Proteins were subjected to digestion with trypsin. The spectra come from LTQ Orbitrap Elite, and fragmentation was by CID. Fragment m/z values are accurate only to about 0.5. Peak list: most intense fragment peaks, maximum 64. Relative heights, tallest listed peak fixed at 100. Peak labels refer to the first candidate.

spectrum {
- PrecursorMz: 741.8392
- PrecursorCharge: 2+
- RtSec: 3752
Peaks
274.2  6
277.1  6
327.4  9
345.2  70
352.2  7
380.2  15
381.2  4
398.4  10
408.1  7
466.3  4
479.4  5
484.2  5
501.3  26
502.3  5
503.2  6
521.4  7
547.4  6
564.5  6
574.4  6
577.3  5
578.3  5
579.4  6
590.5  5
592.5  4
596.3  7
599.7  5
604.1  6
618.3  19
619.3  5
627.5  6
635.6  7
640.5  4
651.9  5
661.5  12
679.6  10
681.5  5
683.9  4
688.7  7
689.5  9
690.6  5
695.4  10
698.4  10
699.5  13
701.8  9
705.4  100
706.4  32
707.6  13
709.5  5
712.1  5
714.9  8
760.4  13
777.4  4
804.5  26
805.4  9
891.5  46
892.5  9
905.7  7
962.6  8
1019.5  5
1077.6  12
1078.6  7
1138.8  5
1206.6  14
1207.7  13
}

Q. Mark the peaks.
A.
mz,ion
274.2,y2 +VR
618.3,y5 +DND
705.4,y6 +S
804.5,y7 +V
891.5,y8 +S
1077.6,y10 +DA
1206.6,y11 +E
277.1,b2 +LY
521.4,b4 +ED
592.5,b5 +A
574.4,b5-H2O
661.5,b6-H2O
760.4,b7-H2O
564.5,a5
619.3,y5 isotope
706.4,y6 isotope
805.4,y7 isotope
892.5,y8 isotope
1078.6,y10 isotope
1207.7,y11 isotope

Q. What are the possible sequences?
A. LYEDASVSDNDVR
Confidence: 0.99

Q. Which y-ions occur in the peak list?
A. y2, y5, y6, y7, y8, y10 and y11.

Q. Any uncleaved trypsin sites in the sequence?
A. Zero missed sites.

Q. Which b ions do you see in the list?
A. b2, b4 and b5.

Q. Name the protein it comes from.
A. CTLH domain-containing protein (CFC21_036499, A0A3B6EJR2, Triticum aestivum), residues 8 to 20 (shared; other genes: 2).